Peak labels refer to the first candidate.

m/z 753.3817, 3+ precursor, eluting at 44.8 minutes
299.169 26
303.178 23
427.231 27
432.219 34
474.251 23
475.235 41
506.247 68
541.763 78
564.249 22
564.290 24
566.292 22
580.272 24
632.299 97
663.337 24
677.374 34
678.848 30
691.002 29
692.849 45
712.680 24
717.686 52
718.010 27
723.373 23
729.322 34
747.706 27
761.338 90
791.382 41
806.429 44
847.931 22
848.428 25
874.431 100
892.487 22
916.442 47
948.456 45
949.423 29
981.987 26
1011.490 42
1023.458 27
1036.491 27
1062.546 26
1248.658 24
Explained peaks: 303.178 = y3, 432.219 = y4, 632.299 = y6, 761.338 = y7, 874.431 = y8, 1011.490 = y9, 506.247 = y9²⁺, 541.763 = y10²⁺, 791.382 = y14²⁺, 847.931 = y15²⁺, 916.442 = y16²⁺, 299.169 = b2, 427.231 = b3, 564.290 = b4, 677.374 = b5, 692.849 = b11²⁺, 747.706 = precursor-NH3³⁺, 848.428 = y15²⁺ M+1
Likeliest peptide: [Carbamidomethyl]-LQQHIQELEAHLEAEEGAR
Certainty: 70%
Neutral mass: 2257.123 Da

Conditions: Organism of origin: Homo sapiens. The enzyme used for digestion was trypsin.